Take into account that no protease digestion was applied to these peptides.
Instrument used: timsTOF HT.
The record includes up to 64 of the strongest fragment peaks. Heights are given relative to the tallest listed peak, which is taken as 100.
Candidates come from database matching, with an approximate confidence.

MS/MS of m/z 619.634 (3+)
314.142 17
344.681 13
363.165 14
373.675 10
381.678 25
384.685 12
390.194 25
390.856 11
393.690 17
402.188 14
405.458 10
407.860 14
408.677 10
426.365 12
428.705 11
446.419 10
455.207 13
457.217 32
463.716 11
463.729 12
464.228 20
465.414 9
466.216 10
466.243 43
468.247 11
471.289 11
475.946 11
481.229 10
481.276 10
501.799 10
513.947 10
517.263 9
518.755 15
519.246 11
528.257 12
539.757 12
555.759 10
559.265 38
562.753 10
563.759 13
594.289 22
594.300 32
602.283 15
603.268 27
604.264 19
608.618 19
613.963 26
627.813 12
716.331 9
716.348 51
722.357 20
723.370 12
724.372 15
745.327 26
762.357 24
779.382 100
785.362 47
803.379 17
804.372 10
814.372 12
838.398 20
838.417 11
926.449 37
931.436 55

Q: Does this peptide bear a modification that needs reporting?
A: No, none to report.

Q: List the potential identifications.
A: KTEEDLSQFGQQRQY, probability 99%

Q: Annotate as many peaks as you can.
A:
363.17 → internal SQF
381.68 → y6-NH3²⁺
390.19 → y6²⁺
402.19 → b7²⁺
457.22 → b8-H2O²⁺
463.73 → y7²⁺
466.24 → y3
519.25 → y8-NH3²⁺
539.76 → b9²⁺
559.27 → b10-H2O²⁺
594.30 → y4
603.27 → b5
613.96 → parent-NH3³⁺
627.81 → y10²⁺
716.35 → b6
722.36 → y5
762.36 → y6-NH3
779.38 → y6
785.36 → b7-H2O
803.38 → b7
814.37 → y13²⁺
838.40 → b14²⁺
926.45 → y7
931.44 → b8

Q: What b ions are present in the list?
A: b5, b6, b7, b8, b9 and b14.

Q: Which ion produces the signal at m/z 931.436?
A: m/z 931.436 corresponds to b8, i.e. the first 8 residues (KTEEDLSQ), charge 1+.

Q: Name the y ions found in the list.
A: y3, y4, y5, y6, y7, y10 and y13.

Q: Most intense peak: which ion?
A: That peak, m/z 779.382, is y6: the last 6 residues (GQQRQY), charge 1+.